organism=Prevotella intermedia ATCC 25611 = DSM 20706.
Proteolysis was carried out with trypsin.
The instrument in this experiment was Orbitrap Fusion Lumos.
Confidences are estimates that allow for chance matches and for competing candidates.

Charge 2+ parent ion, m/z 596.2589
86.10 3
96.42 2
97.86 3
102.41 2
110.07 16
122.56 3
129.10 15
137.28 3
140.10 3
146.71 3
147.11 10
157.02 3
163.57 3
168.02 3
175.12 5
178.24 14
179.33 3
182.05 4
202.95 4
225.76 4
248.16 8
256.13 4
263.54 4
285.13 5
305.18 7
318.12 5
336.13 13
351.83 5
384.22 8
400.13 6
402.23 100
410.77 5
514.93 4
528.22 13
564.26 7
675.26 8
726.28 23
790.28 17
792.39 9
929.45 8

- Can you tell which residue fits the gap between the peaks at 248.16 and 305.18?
  The residue mass of glycine (G) is 57.02, which matches the gap of 57.02.

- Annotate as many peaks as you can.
  147.11 is y1 | 248.16 is y2 | 305.18 is y3 | 402.23 is y4 | 792.39 is y7 | 929.45 is y8 | 400.13 is b3 | 675.26 is b5 | 790.28 is b6 | 129.10 is y1-18 | 384.22 is y4-18 | 336.13 is b3-64 | 726.28 is b6-64 | 564.26 is precursor-64^2 | 256.13 is internal PGT | 285.13 is internal HF | 528.22 is internal HFQD | 110.07 is imm. H

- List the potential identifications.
  DM(+15.99)HFQDPGTK (confidence 99%)